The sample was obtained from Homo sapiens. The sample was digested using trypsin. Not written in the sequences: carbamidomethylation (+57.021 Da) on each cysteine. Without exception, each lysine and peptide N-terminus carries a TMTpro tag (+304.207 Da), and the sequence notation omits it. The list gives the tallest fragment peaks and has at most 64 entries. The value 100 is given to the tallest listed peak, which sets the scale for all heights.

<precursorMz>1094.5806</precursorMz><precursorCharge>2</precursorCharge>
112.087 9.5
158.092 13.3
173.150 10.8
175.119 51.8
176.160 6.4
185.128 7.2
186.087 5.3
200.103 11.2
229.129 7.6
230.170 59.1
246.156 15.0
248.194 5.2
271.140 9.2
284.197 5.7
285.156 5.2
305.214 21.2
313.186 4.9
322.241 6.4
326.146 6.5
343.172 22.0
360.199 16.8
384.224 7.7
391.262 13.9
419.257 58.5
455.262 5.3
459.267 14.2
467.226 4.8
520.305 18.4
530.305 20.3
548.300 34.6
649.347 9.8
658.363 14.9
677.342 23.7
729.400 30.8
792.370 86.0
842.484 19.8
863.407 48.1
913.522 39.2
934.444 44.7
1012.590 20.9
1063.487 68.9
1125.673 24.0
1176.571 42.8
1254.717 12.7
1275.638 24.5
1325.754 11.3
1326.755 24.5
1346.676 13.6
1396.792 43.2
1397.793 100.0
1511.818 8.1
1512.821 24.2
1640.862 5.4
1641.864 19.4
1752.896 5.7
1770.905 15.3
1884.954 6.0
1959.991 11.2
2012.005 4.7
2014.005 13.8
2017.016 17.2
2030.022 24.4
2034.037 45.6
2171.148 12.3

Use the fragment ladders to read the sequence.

From precursor m/z 1094.5806 and charge 2+, the neutral mass comes to 2187.147 Da.

From a start of water plus a proton (19.018), the y ions read from the C-terminal end:
y1 175.119: +156.101 = R
y2 246.156: +71.037 = A
y3 360.199: +114.043 = N
y4 459.267: +99.068 = V
y5 530.305: +71.038 = A
y6 658.363: +128.058 = Q
y7 729.400: +71.037 = A
y8 842.484: +113.084 = L/I
y9 913.522: +71.038 = A
y10 1012.590: +99.068 = V
y11 1125.673: +113.083 = L/I
y12 1254.717: +129.044 = E
y13 1325.754: +71.037 = A
y14 1396.792: +71.038 = A
y15 1511.818: +115.026 = D
y16 1640.862: +129.044 = E
The gap from the last y ion to the whole peptide (MH+) is 547.29, which corresponds to possibly D + Q, or E + N, or G + W, after taking off the terminal +304.21 (order not shown)

b ladder, starting at 1.007 for a proton, read from the N-terminus:
b1 419.257: +418.250 = N with the terminal +304.21
b2 548.300: +129.043 = E
b3 677.342: +129.042 = E
b4 792.370: +115.028 = D
b5 863.407: +71.037 = A
b6 934.444: +71.037 = A
b7 1063.487: +129.043 = E
b8 1176.571: +113.084 = L/I
b9 1275.638: +99.067 = V
b10 1346.676: +71.038 = A

Match: NEEDAAELVALAQAVNAR, calculated mass 2187.146 Da. The masses do not tell L from I, so that choice is not read from the ladders.

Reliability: 0.99
Labelled peaks: 175.119 = y1, 246.156 = y2, 360.199 = y3, 459.267 = y4, 530.305 = y5, 658.363 = y6, 729.400 = y7, 842.484 = y8, 913.522 = y9, 1012.590 = y10, 1125.673 = y11, 1254.717 = y12, 1325.754 = y13, 1396.792 = y14, 1511.818 = y15, 1640.862 = y16, 419.257 = b1, 548.300 = b2, 677.342 = b3, 792.370 = b4, 863.407 = b5, 934.444 = b6, 1063.487 = b7, 1176.571 = b8, 1275.638 = b9, 1346.676 = b10, 158.092 = y1-NH3, 229.129 = y2-NH3, 343.172 = y3-NH3, 391.262 = a1, 520.305 = a2, 649.347 = a3, 185.128 = int AL, 186.087 = int NA, 200.103 = int AQ, 271.140 = int AQA, 284.197 = int LVA, 285.156 = int AVN, 313.186 = int LAQ, 384.224 = int ALAQ, 112.087 = R-NH3 immonium, 305.214 = intact tag